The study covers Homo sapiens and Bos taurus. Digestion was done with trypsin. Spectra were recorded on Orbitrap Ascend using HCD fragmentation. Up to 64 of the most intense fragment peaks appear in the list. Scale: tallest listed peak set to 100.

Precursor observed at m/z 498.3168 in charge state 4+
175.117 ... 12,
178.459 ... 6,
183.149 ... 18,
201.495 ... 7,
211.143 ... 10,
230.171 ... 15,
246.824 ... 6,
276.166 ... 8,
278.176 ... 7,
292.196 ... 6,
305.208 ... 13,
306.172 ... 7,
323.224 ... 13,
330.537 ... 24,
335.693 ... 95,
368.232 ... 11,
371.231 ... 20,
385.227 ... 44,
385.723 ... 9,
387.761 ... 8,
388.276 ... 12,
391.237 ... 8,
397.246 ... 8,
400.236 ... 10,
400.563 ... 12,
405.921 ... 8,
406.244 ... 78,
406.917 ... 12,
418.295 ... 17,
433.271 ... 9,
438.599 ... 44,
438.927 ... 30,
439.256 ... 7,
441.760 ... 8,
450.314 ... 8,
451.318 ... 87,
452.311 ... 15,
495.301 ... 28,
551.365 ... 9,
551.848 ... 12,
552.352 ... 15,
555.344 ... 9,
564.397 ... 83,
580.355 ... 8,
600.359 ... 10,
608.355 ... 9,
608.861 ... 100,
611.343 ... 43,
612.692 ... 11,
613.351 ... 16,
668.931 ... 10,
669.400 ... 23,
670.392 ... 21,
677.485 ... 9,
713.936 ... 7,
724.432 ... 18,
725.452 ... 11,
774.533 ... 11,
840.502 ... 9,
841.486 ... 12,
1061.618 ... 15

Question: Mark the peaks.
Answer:
y1	451.318
y2	564.397
y3	677.485
y4	774.533
b2+++	292.196
b3++	495.301
b3+++	330.537
b4++	551.848
b4+++	368.232
b5++	608.861
b5+++	406.244
b6+++	438.599
b7++	713.936
b5-NH3++	600.359
PL-CO internal	183.149
PL internal	211.143
b4++ iso1	552.352

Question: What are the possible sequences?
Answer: (+304.21)-K(+304.21)HDLNPLIK(+304.21)
Match confidence: 99%

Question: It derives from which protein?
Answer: Cation-independent mannose-6-phosphate receptor (IGF2R, P11717, Homo sapiens), residues 183 to 191 (other genes whose proteins hold it: 1).